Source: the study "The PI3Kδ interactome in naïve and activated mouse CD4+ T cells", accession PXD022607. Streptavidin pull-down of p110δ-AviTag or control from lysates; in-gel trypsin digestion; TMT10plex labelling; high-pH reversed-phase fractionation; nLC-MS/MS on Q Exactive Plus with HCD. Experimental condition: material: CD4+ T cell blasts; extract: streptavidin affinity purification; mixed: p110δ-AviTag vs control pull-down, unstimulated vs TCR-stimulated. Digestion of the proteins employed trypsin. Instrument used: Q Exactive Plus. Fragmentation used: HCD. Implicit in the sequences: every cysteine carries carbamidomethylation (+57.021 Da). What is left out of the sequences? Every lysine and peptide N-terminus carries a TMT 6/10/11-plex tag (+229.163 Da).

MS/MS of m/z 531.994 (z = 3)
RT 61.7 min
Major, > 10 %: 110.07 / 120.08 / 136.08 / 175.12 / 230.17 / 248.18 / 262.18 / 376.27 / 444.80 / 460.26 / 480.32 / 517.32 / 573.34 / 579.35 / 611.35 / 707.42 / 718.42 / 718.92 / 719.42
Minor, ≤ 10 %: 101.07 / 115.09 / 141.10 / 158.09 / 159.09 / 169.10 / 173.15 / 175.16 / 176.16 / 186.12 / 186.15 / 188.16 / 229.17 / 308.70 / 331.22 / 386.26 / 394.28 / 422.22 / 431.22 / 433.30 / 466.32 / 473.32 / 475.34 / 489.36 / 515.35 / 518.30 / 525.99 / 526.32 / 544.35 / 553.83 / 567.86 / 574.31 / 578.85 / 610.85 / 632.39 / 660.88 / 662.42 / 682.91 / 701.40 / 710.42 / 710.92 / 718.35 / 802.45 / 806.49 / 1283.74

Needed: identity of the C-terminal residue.
The residue is arginine (R).

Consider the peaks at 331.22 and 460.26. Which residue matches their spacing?
Between the peaks lies a gap of 129.04, matching glutamate (E), for which the residue mass is 129.04.

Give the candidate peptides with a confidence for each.
TEIQTIFKR (0.99)

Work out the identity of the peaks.
101.07 = Imm-Q, 120.08 = Imm-F, 158.09 = y1-17, 175.12 = y1, 230.17 = tag ion, 331.22 = b1, 460.26 = b2, 515.35 = y2-17, 525.99 = prec-18^3, 526.32 = prec-17^3, 567.86 = y7^2, 573.34 = b3, 632.39 = y8^2, 662.42 = y3-17, 701.40 = b4, 802.45 = b5

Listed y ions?
y1, y7 and y8.

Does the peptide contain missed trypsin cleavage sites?
After K8; 1 in total.

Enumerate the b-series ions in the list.
b1, b2, b3, b4 and b5.